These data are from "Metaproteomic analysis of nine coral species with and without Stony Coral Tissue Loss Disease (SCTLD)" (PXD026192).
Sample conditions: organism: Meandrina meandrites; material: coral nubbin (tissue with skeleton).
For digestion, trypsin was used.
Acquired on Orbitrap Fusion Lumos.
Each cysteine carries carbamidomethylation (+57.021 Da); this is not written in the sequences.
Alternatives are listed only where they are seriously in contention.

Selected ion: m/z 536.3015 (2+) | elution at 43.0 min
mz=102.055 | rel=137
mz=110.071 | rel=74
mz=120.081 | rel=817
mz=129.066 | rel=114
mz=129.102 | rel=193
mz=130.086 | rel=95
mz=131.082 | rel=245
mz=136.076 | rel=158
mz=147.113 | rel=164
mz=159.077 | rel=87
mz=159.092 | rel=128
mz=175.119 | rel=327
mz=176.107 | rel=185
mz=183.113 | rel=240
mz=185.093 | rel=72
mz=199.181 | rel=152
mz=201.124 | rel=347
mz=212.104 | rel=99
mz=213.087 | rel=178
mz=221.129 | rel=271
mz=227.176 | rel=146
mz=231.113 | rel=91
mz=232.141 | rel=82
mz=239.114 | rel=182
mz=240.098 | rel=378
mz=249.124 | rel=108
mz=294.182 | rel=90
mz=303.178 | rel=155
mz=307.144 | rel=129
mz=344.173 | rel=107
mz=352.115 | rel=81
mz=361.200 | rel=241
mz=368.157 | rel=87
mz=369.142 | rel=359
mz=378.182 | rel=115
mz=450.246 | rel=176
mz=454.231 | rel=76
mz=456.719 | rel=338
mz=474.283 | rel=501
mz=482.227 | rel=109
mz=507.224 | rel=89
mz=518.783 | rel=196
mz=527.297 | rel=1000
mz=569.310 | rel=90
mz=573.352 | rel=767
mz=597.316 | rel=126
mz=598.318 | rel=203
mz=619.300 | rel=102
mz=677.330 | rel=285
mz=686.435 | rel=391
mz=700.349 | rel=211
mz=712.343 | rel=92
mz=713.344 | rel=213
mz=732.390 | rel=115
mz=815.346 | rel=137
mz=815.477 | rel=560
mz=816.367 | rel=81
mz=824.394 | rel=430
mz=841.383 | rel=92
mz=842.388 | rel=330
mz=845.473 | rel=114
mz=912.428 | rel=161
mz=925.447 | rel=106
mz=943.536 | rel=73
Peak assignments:
ion	m/z
y1+ +R	175.119
y2+ +W	361.200
y3+ +L	474.283
y4+ +V	573.352
y5+ +I	686.435
y6+ +E	815.477
y7+ +Q	943.536
b5+	598.318
y2-NH3+	344.173
b2-H2O+	239.114
b2-NH3+	240.098
b3-H2O+	368.157
b3-NH3+	369.142
b4-NH3+	482.227
parent-H2O++	527.297
imm(E)	102.055
imm(W)	159.092
Interpretation: QQEIVLWR
How sure: 0.99
Modified residues: none | Error: +1.1 ppm | Bond coverage: 7 of 7 | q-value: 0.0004 | Neutral mass: 1070.588 Da